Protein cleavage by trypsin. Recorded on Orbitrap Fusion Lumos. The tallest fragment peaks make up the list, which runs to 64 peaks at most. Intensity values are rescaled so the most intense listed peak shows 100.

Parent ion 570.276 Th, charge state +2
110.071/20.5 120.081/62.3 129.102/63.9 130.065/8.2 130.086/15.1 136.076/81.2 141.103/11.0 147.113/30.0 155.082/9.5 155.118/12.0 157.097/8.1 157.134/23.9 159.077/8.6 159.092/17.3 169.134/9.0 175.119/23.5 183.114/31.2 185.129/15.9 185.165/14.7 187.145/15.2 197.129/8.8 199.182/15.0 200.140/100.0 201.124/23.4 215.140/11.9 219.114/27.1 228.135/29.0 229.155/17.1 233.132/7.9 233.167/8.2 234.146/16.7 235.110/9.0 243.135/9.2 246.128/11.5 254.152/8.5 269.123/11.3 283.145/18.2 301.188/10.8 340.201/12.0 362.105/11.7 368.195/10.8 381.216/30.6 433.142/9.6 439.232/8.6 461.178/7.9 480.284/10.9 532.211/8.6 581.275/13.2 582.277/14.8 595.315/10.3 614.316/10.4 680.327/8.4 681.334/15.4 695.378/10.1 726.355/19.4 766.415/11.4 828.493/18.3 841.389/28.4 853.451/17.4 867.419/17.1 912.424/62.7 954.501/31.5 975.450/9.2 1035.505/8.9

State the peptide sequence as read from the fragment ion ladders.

The precursor is at m/z 570.276, its charge is 2+, and its neutral mass is 1138.537 Da.

y series, read from the C-terminus, starting from water plus a proton (19.018):
y1 147.113: +128.095 = K
y2 234.146: +87.033 = S
y3 381.216: +147.070 = F
y4 480.284: +99.068 = V
y5 595.315: +115.031 = D
y6 726.355: +131.040 = M
y7 841.389: +115.034 = D
y8 912.424: +71.035 = A
Step from the last y ion to MH+: 227.12 = a gap consistent with A + R, or L/I + N, or Q + V

Sequence with mass gaps: <gap 227.12>ADMDVFSK.

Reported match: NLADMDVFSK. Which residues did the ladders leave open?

NL accounts for the 227.12 gap (calc. 227.127).
Calculated mass 1138.533 Da; observed 1138.537 Da.

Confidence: near certain
Annotated peaks: 147.113 (y1), 234.146 (y2), 381.216 (y3), 480.284 (y4), 595.315 (y5), 726.355 (y6), 841.389 (y7), 912.424 (y8), 228.135 (b2), 129.102 (y1-H2O), 130.086 (y1-NH3), 200.140 (a2), 362.105 (internal-DMD), 433.142 (internal-ADMD), 120.081 (immonium F)